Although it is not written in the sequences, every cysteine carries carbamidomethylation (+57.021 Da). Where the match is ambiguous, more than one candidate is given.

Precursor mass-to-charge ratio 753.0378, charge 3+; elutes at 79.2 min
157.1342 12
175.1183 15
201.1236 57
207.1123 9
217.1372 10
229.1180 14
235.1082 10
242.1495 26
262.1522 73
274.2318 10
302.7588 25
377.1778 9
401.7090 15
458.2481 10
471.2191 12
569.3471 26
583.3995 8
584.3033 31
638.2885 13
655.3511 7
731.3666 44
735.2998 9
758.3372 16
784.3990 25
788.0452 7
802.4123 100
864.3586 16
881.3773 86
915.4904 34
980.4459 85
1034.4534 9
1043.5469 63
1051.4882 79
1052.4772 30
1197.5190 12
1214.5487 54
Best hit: SPSQALFALQYAVENNFDSR (prob. 0.98)
Modified residues: none; Formula: C100H149N27O33; Calculated mass: 2256.0811 Da; From protein: Small ribosomal subunit protein mS39 (Ptcd3, A1Z9A8); Protein positions: 602-621; Organism: Drosophila melanogaster; Neutral mass: 2256.092 Da; Residues whose order the peaks leave open: S1-A5, E14-N15, N16-F17
Identified fragments: y1 175.1183, VE-CO internal 201.1236, YA-CO internal 207.1123, VE internal 229.1180, YA internal 235.1082, LQ internal 242.1495, y2 262.1522, y3 377.1778, b5 471.2191, b6 584.3033, y5 638.2885, b7 731.3666, y6-NH3 735.2998, b8-H2O 784.3990, b8 802.4123, y7-NH3 864.3586, y7 881.3773, b9 915.4904, y8 980.4459, y9-NH3 1034.4534, b10 1043.5469, y9 1051.4882, y10-NH3 1197.5190, y10 1214.5487

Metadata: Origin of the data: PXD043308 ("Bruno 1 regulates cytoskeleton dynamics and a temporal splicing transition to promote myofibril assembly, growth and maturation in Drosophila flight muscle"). Organism of origin: Drosophila melanogaster. Experimental condition: material: flight muscle. Enzyme used for proteolysis: trypsin. Spectra from Q Exactive HF, fragmentation method HCD.